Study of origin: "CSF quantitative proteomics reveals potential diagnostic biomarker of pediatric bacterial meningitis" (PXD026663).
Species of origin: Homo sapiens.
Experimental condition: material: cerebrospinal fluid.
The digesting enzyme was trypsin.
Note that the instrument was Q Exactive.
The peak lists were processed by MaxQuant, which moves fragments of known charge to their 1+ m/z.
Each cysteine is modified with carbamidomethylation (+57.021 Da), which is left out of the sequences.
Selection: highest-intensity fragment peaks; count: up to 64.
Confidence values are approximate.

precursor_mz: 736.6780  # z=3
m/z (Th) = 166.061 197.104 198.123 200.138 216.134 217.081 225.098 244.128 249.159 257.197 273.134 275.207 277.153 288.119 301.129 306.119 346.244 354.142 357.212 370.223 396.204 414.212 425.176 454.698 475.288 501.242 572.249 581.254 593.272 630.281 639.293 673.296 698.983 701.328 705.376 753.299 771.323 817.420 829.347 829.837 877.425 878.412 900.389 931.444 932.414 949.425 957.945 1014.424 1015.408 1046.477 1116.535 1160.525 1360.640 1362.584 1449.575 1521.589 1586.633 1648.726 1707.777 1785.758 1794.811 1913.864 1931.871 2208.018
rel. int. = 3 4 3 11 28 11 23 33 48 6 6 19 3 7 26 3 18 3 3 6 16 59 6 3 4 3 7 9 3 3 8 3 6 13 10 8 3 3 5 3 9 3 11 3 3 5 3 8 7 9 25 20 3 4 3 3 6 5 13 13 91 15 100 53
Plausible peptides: {"LYHSEAFTVNFGDTEEAKK plus a sodium ion in place of a proton (+21.982 Da), site not determined": "high"}
Protein's organism: Homo sapiens; Measured neutral mass: 2207.012 Da
Annotated peaks: 275.207 (y2) | 346.244 (y3) | 475.288 (y4) | 705.376 (y6) | 1046.477 (y9) | 1160.525 (y10) | 1360.640 (y12) | 1707.777 (y15) | 1794.811 (y16) | 1931.871 (y17) | 698.983 (y18³⁺) | 277.153 (b2) | 414.212 (b3) | 501.242 (b4) | 630.281 (b5) | 701.328 (b6) | 949.425 (b8) | 257.197 (y2-H2O) | 572.249 (y10-NH3²⁺) | 1913.864 (y17-H2O) | 396.204 (b3-H2O) | 931.444 (b8-H2O) | 249.159 (a2) | 2208.018 (p) | 197.104 (int HS-CO) | 200.138 (int AK) | 217.081 (int SE) | 225.098 (int HS) | 273.134 (int YH-CO) | 288.119 (int SEA) | 301.129 (int YH) | 354.142 (int HSE) | 425.176 (int HSEA)